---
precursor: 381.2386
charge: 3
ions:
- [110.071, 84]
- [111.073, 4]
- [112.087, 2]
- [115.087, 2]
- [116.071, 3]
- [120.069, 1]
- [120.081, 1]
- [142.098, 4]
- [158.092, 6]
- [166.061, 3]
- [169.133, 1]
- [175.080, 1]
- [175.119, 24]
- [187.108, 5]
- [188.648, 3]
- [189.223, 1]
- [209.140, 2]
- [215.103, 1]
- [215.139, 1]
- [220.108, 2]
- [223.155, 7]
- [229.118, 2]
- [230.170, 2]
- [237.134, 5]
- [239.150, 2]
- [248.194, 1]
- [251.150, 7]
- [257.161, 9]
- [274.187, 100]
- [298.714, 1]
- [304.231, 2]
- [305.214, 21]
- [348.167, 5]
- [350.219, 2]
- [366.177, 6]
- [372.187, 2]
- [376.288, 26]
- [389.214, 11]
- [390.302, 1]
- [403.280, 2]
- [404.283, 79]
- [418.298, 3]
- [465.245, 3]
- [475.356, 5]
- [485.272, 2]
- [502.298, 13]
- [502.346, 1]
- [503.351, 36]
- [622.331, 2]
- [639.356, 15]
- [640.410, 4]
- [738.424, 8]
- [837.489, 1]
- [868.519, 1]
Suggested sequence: [+304.2071]-VVHLDVR
Match confidence: high
Calculated mass: 1140.6940 Da
Matched intensity: 92%
Bond coverage: 6 of 6
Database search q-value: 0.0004
Protein match: Apoptosis-inducing factor 1, mitochondrial (Aifm1, Q9Z0X1)
Species: Mus musculus
Measured neutral mass: 1140.694 Da
Order taken from the database: none
Ions assigned: 175.119 (y1) | 274.187 (y2) | 389.214 (y3) | 502.298 (y4) | 639.356 (y5) | 738.424 (y6) | 404.283 (b1) | 503.351 (b2) | 640.410 (b3) | 868.519 (b5) | 158.092 (y1-NH3) | 257.161 (y2-NH3) | 372.187 (y3-NH3) | 485.272 (y4-NH3) | 622.331 (y5-NH3) | 376.288 (a1) | 475.356 (a2) | 187.108 (internal DV-CO) | 209.140 (internal VH-CO) | 215.103 (internal DV) | 223.155 (internal HL-CO) | 229.118 (internal LD) | 237.134 (internal VH) | 251.150 (internal HL) | 350.219 (internal VHL) | 366.177 (internal HLD) | 465.245 (internal VHLD) | 110.071 (Imm-H) | 112.087 (Imm-R-NH3) | 305.214 (intact tag) | 111.073 (Imm-H 13C)

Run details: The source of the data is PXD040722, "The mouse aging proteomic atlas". Sampled organism(s): Mus musculus. Recorded for this sample: strain: C57BL/6J; genotype: wild type; mixed in run: ages 6, 15, 24 and 30 months. Digestion protease: trypsin. The instrument in this experiment was Orbitrap Fusion Lumos.